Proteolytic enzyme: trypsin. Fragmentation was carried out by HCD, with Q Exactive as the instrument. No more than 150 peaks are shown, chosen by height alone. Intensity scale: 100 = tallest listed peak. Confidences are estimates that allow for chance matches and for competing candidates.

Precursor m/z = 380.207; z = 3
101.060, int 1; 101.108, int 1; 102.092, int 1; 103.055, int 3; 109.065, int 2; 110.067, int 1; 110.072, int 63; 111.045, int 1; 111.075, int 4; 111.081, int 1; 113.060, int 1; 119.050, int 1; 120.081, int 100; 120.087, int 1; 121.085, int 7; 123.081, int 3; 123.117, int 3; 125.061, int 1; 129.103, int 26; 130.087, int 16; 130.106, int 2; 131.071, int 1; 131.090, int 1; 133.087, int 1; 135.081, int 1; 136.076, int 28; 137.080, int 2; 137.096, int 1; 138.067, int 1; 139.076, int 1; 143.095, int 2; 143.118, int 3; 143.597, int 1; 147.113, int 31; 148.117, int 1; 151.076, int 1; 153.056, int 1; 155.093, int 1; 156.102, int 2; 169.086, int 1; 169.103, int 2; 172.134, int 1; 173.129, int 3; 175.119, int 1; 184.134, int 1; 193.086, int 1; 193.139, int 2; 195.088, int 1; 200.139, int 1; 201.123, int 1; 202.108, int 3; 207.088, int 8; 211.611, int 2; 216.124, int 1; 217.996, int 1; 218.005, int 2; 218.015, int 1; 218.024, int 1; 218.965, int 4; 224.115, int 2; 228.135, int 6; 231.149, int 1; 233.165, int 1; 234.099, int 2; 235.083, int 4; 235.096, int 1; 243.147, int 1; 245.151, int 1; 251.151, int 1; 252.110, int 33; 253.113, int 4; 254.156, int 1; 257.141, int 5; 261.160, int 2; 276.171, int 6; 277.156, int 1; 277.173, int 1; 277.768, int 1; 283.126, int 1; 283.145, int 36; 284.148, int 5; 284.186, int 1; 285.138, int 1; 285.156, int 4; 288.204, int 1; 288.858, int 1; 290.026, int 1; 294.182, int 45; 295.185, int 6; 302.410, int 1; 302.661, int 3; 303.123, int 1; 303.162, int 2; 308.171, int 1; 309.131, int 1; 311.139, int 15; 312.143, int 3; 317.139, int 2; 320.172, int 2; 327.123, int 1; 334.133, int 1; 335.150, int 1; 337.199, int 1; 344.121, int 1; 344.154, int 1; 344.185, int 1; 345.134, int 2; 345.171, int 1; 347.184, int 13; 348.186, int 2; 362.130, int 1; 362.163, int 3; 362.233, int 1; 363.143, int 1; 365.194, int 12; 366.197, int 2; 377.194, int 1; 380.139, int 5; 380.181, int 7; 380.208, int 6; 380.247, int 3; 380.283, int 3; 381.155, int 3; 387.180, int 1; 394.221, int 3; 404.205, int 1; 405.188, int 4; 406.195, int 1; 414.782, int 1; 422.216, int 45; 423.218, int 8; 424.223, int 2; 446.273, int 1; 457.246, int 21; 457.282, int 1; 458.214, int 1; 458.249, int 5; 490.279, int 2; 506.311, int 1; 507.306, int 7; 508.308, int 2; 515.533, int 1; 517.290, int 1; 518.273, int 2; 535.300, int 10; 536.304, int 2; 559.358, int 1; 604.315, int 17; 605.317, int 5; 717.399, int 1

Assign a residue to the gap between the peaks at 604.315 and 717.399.
For a gap of 113.084, the match is leucine or isoleucine (L/I), with residue mass 113.084.

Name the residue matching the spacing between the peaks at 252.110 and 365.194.
A gap of 113.084 fits leucine or isoleucine (L/I), residue mass 113.084.

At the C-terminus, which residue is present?
That is lysine (K).

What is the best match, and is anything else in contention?
  HNLGIFYFK: 99%

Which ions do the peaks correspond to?
101.108 is Imm-K | 110.072 is Imm-H | 111.075 is Imm-H iso1 | 120.081 is Imm-F | 121.085 is Imm-F iso1 | 129.103 is y(1)-H2O | 130.087 is y(1)-NH3 | 130.106 is y(1)-H2O iso1 | 131.090 is y(1)-NH3 iso1 | 136.076 is Imm-Y | 137.080 is Imm-Y iso1 | 147.113 is y(1) | 148.117 is y(1) iso1 | 200.139 is int NL-CO | 211.611 is b(4)++ | 224.115 is a(2) | 228.135 is int NL | 233.165 is int IF-CO | 234.099 is b(2)-H2O | 235.083 is b(2)-NH3 | 252.110 is b(2) | 253.113 is b(2) iso1 | 261.160 is int IF | 276.171 is y(2)-H2O | 277.156 is y(2)-NH3 | 277.173 is y(2)-H2O iso1 | 283.145 is int FY-CO | 284.148 is int FY-CO iso1 | 285.156 is int NLG | 294.182 is y(2) | 295.185 is y(2) iso1 | 302.661 is y(4)++ | 303.162 is y(4)++ iso1 | 311.139 is int FY | 312.143 is int FY iso1 | 337.199 is a(3) | 347.184 is b(3)-H2O | 348.186 is b(3)-H2O iso1 | 365.194 is b(3) | 366.197 is b(3) iso1 | 380.208 is parent+++ | 394.221 is a(4) | 404.205 is b(4)-H2O | 405.188 is b(4)-NH3 | 406.195 is b(4)-NH3 iso1 | 422.216 is b(4) | 423.218 is b(4) iso1 | 424.223 is int IFY | 457.246 is y(3) | 458.249 is y(3) iso1 | 507.306 is a(5) | 508.308 is a(5) iso1 | 517.290 is b(5)-H2O | 518.273 is b(5)-NH3 | 535.300 is b(5) | 536.304 is b(5) iso1 | 604.315 is y(4) | 605.317 is y(4) iso1 | 717.399 is y(5)